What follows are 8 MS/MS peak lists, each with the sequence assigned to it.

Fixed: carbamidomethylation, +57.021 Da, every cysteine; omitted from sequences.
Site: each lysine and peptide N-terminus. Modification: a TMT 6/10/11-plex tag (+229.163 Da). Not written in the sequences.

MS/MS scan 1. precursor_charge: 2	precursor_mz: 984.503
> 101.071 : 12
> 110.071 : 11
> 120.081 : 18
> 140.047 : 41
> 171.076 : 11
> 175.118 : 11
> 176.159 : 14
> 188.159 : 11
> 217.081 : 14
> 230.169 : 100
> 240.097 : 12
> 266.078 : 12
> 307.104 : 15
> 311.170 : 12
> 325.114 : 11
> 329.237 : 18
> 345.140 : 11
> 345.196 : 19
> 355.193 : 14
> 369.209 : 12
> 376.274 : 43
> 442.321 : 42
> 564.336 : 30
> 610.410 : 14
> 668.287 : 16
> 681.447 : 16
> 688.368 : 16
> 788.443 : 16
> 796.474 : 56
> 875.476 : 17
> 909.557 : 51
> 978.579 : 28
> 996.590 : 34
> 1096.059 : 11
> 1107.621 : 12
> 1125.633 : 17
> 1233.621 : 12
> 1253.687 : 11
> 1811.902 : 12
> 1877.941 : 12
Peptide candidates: {"DLTEMGLWNDGMK": 0.90}
Taxon: Nematostella vectensis
Peaks accounted for: 230.169 (intact tag) | 345.196 (b1) | 376.274 (y1) | 564.336 (y3) | 688.368 (b4)

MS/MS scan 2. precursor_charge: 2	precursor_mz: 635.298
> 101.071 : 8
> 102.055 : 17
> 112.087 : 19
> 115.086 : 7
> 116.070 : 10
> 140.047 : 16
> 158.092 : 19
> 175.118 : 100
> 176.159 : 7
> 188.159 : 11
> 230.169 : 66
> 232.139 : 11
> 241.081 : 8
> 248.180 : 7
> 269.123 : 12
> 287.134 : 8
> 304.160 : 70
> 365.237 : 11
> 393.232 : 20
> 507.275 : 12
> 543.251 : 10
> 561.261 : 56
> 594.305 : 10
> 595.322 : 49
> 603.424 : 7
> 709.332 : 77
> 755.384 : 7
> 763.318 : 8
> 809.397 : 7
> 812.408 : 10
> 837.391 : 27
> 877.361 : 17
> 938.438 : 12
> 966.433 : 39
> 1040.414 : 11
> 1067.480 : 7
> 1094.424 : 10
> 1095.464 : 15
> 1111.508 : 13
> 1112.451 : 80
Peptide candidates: {"YNSDQEER": 0.99}
Taxon: Nematostella vectensis
Peaks accounted for: 101.071 (Q immonium) | 102.055 (E immonium) | 112.087 (R-NH3 immonium) | 158.092 (y1-NH3) | 175.118 (y1) | 230.169 (intact tag) | 287.134 (y2-NH3) | 304.160 (y2) | 365.237 (a1) | 393.232 (b1) | 507.275 (b2) | 543.251 (y4-H2O) | 561.261 (y4) | 594.305 (b3) | 709.332 (b4) | 763.318 (y6) | 809.397 (a5) | 837.391 (b5) | 877.361 (y7) | 938.438 (a6) | 966.433 (b6)

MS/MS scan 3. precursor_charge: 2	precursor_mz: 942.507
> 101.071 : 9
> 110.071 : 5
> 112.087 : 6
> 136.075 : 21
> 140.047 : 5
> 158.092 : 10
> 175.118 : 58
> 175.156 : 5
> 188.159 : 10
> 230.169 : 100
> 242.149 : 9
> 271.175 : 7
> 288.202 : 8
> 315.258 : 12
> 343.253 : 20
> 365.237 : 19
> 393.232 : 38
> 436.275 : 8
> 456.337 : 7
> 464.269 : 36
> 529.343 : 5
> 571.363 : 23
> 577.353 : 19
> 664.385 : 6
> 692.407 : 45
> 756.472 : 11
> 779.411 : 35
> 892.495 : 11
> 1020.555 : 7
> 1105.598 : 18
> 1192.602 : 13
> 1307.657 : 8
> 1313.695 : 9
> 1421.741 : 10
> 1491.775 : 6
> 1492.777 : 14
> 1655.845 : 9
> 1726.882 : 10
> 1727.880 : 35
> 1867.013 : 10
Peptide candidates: {"YALSDLQGDYLQLR": 0.99}
Taxon: Nematostella vectensis
Peaks accounted for: 101.071 (Q immonium) | 112.087 (R-NH3 immonium) | 136.075 (Y immonium) | 158.092 (y1-NH3) | 175.118 (y1) | 230.169 (intact tag) | 242.149 (int LQ) | 271.175 (y2-NH3) | 288.202 (y2) | 365.237 (a1) | 393.232 (b1) | 436.275 (a2) | 464.269 (b2) | 529.343 (y4) | 577.353 (b3) | 664.385 (b4) | 692.407 (y5) | 779.411 (b5) | 892.495 (b6) | 1020.555 (b7) | 1105.598 (y9) | 1192.602 (b9) | 1307.657 (y11) | 1491.775 (y13)

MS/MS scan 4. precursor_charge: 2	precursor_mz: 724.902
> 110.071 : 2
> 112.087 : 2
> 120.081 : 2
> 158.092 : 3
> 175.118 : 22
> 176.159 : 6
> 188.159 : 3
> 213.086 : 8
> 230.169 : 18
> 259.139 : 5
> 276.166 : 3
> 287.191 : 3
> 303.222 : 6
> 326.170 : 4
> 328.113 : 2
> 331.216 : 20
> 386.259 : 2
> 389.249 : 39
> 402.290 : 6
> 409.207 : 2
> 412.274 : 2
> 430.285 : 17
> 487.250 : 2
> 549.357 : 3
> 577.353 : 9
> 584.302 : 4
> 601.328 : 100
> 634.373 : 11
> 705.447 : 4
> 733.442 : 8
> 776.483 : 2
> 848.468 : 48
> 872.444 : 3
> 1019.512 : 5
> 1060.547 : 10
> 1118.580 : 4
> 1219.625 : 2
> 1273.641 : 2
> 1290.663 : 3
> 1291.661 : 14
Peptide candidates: {"TVFGVDPDLTR": 0.99}
Taxon: Nematostella vectensis
Peaks accounted for: 112.087 (R-NH3 immonium) | 120.081 (F immonium) | 158.092 (y1-NH3) | 175.118 (y1) | 213.086 (int DP) | 230.169 (intact tag) | 259.139 (y2-NH3) | 276.166 (y2) | 303.222 (a1) | 326.170 (int PDL) | 328.113 (int DPD) | 331.216 (b1) | 389.249 (y3) | 402.290 (a2) | 412.274 (b2-H2O) | 430.285 (b2) | 487.250 (y4-NH3) | 549.357 (a3) | 577.353 (b3) | 584.302 (y5-NH3) | 601.328 (y5) | 634.373 (b4) | 705.447 (a5) | 733.442 (b5) | 848.468 (b6) | 872.444 (y8) | 1019.512 (y9) | 1060.547 (b8) | 1118.580 (y10)

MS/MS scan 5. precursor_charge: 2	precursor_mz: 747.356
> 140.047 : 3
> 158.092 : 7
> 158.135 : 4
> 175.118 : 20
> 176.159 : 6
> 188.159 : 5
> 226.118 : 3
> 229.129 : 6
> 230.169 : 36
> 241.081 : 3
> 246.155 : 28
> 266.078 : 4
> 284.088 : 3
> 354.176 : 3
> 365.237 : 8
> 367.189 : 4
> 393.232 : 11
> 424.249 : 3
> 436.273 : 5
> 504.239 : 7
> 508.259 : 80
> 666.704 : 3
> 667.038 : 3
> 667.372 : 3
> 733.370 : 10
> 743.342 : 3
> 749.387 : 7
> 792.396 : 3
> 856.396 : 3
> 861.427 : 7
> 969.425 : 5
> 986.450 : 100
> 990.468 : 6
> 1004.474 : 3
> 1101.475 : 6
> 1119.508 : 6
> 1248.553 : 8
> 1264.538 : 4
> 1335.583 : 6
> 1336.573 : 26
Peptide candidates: {"YDPQQEEEAR": 0.99}
Taxon: Nematostella vectensis
Peaks accounted for: 158.092 (y1-NH3) | 175.118 (y1) | 226.118 (int PQ) | 229.129 (y2-NH3) | 230.169 (intact tag) | 246.155 (y2) | 354.176 (int PQQ) | 365.237 (a1) | 393.232 (b1) | 504.239 (y4) | 508.259 (b2) | 733.370 (b4) | 861.427 (b5) | 969.425 (y8-NH3) | 986.450 (y8) | 990.468 (b6) | 1101.475 (y9) | 1119.508 (b7) | 1248.553 (b8)

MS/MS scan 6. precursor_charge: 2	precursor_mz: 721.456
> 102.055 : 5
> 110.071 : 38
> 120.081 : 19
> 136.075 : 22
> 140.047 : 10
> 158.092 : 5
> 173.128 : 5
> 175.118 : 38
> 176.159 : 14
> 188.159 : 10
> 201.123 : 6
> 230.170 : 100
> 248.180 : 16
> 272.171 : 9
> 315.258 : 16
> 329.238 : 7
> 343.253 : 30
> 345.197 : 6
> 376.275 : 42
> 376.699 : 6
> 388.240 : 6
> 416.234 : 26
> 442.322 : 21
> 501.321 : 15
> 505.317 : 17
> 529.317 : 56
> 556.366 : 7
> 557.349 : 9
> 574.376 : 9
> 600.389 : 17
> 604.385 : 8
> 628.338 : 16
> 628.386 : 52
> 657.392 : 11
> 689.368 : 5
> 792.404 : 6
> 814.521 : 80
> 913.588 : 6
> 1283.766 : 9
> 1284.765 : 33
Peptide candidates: {"GELVPLVEK": 0.99}
Taxon: Nematostella vectensis
Peaks accounted for: 102.055 (E immonium) | 230.170 (intact tag) | 376.275 (y1) | 388.240 (a2) | 416.234 (b2) | 501.321 (a3) | 505.317 (y2) | 529.317 (b3) | 600.389 (a4) | 604.385 (y3) | 628.386 (b4) | 814.521 (y5) | 913.588 (y6)

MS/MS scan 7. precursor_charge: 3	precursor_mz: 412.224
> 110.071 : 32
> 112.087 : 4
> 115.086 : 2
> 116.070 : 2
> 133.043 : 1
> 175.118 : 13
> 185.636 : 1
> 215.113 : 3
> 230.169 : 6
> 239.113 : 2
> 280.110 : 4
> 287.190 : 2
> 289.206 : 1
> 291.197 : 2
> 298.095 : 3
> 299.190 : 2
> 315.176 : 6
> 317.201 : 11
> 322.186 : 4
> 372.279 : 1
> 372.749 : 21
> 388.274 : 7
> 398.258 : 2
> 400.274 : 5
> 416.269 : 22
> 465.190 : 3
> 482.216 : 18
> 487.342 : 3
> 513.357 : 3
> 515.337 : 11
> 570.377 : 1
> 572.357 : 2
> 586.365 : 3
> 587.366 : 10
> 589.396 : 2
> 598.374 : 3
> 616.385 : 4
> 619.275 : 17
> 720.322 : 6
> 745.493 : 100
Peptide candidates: {"SVVTHCFR": 0.99}
Taxon: Nematostella vectensis
Peaks accounted for: 110.071 (H immonium) | 112.087 (R-NH3 immonium) | 133.043 (C(cam) immonium) | 175.118 (y1) | 230.169 (intact tag) | 239.113 (int TH) | 289.206 (a1) | 298.095 (int HC) | 317.201 (b1) | 322.186 (y2) | 388.274 (a2) | 398.258 (b2-H2O) | 416.269 (b2) | 465.190 (y3-NH3) | 482.216 (y3) | 487.342 (a3) | 515.337 (b3) | 598.374 (b4-H2O) | 616.385 (b4) | 619.275 (y4) | 720.322 (y5)

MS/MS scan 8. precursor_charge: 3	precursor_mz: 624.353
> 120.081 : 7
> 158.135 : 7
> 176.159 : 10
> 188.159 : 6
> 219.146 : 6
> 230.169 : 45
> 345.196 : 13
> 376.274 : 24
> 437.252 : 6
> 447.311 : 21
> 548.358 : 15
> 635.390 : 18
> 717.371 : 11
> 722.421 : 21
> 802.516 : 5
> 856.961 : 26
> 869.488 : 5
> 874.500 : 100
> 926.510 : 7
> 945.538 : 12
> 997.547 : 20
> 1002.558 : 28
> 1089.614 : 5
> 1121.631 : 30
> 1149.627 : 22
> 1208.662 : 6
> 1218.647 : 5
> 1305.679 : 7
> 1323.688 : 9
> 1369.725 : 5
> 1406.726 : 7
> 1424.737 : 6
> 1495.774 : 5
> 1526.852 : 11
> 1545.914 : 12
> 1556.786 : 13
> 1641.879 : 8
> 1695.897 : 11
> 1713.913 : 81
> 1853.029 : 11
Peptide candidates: {"DKGDAGFSSTAK": 0.99}
Taxon: Nematostella vectensis
Peaks accounted for: 120.081 (F immonium) | 230.169 (intact tag) | 345.196 (b1) | 376.274 (y1) | 447.311 (y2) | 548.358 (y3) | 635.390 (y4) | 722.421 (y5) | 869.488 (y6) | 874.500 (b4) | 926.510 (y7) | 945.538 (b5) | 997.547 (y8) | 1002.558 (b6) | 1121.631 (a7) | 1149.627 (b7) | 1218.647 (b8-H2O) | 1305.679 (b9-H2O) | 1323.688 (b9) | 1406.726 (b10-H2O) | 1424.737 (b10) | 1495.774 (b11) | 1526.852 (y11)

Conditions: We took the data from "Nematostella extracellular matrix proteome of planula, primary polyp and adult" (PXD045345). Source organism: Nematostella vectensis. Cleavage enzyme: trypsin. MS used: Q Exactive.